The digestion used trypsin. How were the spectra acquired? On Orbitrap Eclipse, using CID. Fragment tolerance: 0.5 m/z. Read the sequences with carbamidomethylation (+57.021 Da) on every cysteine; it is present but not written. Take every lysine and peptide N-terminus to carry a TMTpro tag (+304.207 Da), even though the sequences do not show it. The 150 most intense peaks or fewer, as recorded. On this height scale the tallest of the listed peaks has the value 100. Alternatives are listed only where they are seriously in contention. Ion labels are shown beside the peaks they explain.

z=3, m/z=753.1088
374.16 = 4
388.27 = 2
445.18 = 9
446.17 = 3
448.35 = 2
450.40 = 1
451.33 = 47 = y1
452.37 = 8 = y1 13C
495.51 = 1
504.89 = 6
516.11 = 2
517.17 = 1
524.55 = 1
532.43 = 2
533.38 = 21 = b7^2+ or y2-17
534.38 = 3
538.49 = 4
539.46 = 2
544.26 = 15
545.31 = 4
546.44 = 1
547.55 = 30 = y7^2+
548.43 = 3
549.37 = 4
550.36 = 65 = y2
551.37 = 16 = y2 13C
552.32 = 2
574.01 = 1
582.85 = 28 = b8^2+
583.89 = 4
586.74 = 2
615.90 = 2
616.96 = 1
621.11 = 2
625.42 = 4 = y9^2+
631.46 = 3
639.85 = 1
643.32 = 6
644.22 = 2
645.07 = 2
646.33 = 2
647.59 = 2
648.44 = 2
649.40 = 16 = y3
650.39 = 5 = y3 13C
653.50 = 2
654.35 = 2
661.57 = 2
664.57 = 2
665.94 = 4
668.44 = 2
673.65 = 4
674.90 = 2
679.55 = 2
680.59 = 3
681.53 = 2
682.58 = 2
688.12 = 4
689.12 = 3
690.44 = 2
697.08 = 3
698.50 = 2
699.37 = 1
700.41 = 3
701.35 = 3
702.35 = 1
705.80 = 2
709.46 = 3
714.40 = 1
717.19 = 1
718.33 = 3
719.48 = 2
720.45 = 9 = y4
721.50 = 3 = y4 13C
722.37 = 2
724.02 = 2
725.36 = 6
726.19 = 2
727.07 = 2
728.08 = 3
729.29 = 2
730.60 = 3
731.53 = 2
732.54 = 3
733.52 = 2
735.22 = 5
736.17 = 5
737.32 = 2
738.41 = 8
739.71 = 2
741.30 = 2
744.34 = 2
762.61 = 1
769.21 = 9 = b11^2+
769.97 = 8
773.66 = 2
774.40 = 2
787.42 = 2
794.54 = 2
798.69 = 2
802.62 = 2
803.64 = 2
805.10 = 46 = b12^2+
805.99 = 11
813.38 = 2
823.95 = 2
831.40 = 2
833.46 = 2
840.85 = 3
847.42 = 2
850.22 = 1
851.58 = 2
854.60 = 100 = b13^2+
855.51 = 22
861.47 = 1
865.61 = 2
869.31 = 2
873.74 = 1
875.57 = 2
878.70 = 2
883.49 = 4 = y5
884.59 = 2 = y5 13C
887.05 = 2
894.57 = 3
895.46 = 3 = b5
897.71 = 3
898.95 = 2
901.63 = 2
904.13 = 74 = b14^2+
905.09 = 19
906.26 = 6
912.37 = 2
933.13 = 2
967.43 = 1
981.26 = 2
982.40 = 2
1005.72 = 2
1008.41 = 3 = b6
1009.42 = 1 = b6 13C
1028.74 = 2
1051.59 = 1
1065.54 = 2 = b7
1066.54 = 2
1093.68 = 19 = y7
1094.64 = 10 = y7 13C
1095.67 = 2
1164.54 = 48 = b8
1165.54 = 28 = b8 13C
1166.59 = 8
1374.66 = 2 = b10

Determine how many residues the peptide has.
Peptide length = 15 residues.

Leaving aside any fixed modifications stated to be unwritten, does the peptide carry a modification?
Yes - oxidation on M2.

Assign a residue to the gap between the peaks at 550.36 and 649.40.
The separation is 99.04, consistent with valine (V) at residue mass 99.07.

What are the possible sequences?
SM(ox)LDQLGVPLYAVVK
Estimated probability: 0.99